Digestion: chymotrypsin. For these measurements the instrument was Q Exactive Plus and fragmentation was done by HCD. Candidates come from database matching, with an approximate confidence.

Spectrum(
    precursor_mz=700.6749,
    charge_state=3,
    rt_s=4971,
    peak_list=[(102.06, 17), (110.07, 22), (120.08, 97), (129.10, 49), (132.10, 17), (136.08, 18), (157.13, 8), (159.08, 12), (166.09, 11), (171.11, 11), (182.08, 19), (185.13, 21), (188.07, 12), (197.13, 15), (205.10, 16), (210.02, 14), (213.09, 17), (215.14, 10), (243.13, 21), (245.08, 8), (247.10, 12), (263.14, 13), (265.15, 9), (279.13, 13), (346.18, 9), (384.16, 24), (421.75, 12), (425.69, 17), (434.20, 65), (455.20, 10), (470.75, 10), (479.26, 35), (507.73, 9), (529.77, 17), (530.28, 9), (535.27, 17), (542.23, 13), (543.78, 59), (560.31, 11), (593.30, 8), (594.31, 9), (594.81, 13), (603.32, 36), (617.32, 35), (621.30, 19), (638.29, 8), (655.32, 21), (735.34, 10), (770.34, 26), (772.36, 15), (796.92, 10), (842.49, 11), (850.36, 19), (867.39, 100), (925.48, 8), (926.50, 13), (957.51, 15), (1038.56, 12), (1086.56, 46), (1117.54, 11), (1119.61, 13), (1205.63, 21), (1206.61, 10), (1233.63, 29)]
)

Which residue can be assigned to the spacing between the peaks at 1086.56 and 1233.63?
The residue mass of phenylalanine (F) is 147.07, which matches the gap of 147.07.

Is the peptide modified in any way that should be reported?
None to report.

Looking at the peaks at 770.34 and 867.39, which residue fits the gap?
The residue matching the gap of 97.05 is proline (P), residue mass 97.05.

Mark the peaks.
247.10 [y2 +NN], 384.16 [y3 +H], 455.20 [y4 +A], 542.23 [y5 +S], 655.32 [y6 +L], 770.34 [y7 +D], 867.39 [y8 +P], 434.20 [y8 2+], 507.73 [y9 2+ +F], 842.49 [b7], 421.75 [b7 2+], 957.51 [b8 +D], 479.26 [b8 2+], 1086.56 [b9 +E], 543.78 [b9 2+], 1233.63 [b10 +F], 617.32 [b10 2+], 638.29 [y6-NH3], 850.36 [y8-NH3], 425.69 [y8-NH3 2+], 470.75 [b8-NH3 2+], 535.27 [b9-NH3 2+], 1205.63 [a10], 159.08 [internal-SA], 213.09 [internal-PD], 245.08 [internal-ED], 621.30 [internal-PDLSAH], 102.06 [imm(E)], 110.07 [imm(H)], 120.08 [imm(F)]

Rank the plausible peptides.
KLRFPAEDEFPDLSAHNN - high, 99%